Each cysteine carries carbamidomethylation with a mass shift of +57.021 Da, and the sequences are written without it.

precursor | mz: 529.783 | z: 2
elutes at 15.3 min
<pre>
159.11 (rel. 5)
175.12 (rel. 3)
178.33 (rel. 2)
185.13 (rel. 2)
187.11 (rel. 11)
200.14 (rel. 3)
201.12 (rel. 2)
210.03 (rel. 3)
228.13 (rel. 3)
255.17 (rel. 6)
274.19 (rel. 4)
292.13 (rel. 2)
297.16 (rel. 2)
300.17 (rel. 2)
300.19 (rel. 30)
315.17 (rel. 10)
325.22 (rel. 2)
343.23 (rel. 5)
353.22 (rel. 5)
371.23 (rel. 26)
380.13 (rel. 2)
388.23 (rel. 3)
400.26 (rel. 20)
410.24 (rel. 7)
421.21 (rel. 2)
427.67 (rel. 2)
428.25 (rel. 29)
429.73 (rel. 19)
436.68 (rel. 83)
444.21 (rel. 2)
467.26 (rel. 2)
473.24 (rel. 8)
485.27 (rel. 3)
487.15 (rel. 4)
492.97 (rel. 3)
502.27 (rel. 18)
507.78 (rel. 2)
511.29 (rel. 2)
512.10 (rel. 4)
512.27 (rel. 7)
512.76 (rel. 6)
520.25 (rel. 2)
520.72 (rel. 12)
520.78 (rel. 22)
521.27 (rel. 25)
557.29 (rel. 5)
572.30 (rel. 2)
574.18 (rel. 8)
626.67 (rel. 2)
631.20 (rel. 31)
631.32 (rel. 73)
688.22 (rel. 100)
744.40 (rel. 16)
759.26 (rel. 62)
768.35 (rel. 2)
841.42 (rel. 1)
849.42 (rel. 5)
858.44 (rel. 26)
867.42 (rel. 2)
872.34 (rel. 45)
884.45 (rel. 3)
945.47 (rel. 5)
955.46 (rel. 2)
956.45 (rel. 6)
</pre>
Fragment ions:
175.12,y1
274.19,y2
388.23,y3
502.27,y4
631.32,y5
744.40,y6
858.44,y7
429.73,y7(2+)
945.47,y8
473.24,y8(2+)
201.12,b2
315.17,b3
428.25,b4
557.29,b5
884.45,b8
841.42,y7-17
421.21,y7-17(2+)
297.16,b3-18
410.24,b4-18
768.35,b7-17
867.42,b8-17
400.26,a4
520.78,p-18(2+)
521.27,p-17(2+)
444.21,int. SNIE
Shortlist: {"LSNIENNVR": "99%"}
Calculated monoisotopic mass: 1057.5516 Da
Bonds covered: 8 of 8
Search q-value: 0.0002
Measured neutral mass: 1057.551 Da
Residues whose order the peaks leave open: none

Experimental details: Taxonomy: Staphylococcus aureus. Experimental condition: strain: USA300 JE2; material: cells; medium: tryptic soy agar with 100 mM MgCl2; time: 24 h growth; extract: streptavidin enrichment of probe-labelled proteins. Digested with trypsin. Instrument = LTQ Orbitrap; fragmentation = CID.